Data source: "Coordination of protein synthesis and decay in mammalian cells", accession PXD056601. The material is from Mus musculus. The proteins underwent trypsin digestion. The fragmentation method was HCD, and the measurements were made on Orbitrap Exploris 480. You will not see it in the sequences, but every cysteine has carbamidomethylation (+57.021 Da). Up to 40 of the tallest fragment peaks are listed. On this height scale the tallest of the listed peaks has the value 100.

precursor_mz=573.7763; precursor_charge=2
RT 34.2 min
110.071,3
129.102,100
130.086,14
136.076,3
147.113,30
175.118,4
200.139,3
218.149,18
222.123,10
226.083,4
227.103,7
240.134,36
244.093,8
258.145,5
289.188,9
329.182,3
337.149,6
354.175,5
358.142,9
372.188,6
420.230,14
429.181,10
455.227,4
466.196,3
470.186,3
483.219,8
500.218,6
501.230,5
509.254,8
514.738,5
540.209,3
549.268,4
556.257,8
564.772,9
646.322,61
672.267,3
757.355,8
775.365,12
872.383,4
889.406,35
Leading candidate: EKNEPEMAAK, probability 99%
Mass error: -0.5 ppm | Share of listed intensity explained: 89% | Backbone bonds with an ion: 9 of 9 | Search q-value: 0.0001 | Organism: Mus musculus | Precursor neutral mass: 1145.538 Da | Order not shown by the fragments: none
Peak annotations: 129.102: y1-H2O, 130.086: y1-NH3, 147.113: y1, 200.139: y2-H2O, 218.149: y2, 226.083: internal NE-H2O, 227.103: internal EP, 240.134: b2-H2O, 244.093: internal NE, 258.145: b2, 289.188: y3, 354.175: b3-H2O, 358.142: internal PEM, 372.188: b3, 420.230: y4, 429.181: internal PEMA, 470.186: internal NEPE, 483.219: b4-H2O, 500.218: internal PEMAA, 501.230: b4, 509.254: y9 2+, 549.268: y5, 564.772: p-H2O 2+, 646.322: y6, 757.355: y7-H2O, 775.365: y7, 872.383: y8-NH3, 889.406: y8